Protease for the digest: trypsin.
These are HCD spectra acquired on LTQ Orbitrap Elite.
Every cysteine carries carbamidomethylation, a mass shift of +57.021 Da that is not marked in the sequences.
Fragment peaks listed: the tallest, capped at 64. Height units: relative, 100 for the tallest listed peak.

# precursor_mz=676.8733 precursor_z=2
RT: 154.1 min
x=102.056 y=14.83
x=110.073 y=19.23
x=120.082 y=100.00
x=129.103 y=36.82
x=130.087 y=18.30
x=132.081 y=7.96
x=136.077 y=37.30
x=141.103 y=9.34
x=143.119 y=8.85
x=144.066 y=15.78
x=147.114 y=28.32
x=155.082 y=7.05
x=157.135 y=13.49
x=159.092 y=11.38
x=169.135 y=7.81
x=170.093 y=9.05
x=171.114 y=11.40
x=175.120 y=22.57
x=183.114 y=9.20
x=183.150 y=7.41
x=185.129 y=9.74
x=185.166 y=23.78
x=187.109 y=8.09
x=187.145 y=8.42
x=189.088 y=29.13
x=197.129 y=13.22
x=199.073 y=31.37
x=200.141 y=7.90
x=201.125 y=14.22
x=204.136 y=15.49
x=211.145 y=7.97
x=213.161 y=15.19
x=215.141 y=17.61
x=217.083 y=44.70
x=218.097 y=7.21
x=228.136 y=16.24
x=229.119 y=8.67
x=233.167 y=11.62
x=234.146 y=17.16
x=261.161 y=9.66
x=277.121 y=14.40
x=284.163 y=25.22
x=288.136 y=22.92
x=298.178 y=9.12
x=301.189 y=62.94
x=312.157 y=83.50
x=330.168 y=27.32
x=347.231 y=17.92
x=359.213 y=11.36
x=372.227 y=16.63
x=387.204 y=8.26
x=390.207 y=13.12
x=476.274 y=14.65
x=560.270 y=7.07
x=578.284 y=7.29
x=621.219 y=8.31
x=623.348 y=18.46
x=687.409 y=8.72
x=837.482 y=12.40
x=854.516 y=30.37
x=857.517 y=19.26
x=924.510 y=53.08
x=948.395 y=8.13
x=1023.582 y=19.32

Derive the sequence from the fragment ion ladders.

The neutral mass of the precursor (m/z 676.8733, 2+) is 1351.732 Da.

With water plus a proton (19.018) as the starting point, the y ladder from the C-terminus reads:
y1 147.114: +128.096 = K
y2 234.146: +87.032 = S
y3 347.231: +113.085 = L/I
y4 476.274: +129.043 = E
y5 623.348: +147.074 = F
y7 837.482: +214.134 = a gap (could be L/I + T, in either order)
y8 924.510: +87.028 = S
y9 1023.582: +99.072 = V
Spacing between the final y ion and MH+: 329.16 = a gap, not read here

b series (read from the N-terminus; start 1.007, a proton):
b2 217.083: +216.076 = a gap (could be D + T, or E + S, in either order)
b3 330.168: +113.085 = L/I

The steps fix [gap 216.076]LVS[gap 214.134]FELSK, where a mass stands for residues that they leave open. I and L are not distinguished.

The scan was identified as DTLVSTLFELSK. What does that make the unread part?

216.076 Da is DT, whose residues add up to 216.075.
214.134 Da is TL, whose residues add up to 214.132.
Total: 1351.723 Da calculated, 1351.732 Da from the precursor.

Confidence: 0.99
Peak labels: 102.056: immonium E | 120.082: immonium F | 129.103: y1-H2O | 130.087: y1-NH3 | 147.114: y1 | 183.114: internal LS-H2O | 185.166: internal LV-CO | 187.109: internal VS | 187.145: internal TL-CO | 189.088: a2 | 197.129: internal TL-H2O | 199.073: b2-H2O | 201.125: internal LS | 213.161: internal LV | 215.141: internal TL | 217.083: b2 | 233.167: internal LF-CO | 234.146: y2 | 261.161: internal LF | 277.121: internal FE | 312.157: b3-H2O | 330.168: b3 | 347.231: y3 | 390.207: internal LFE | 476.274: y4 | 623.348: y5 | 837.482: y7 | 924.510: y8 | 1023.582: y9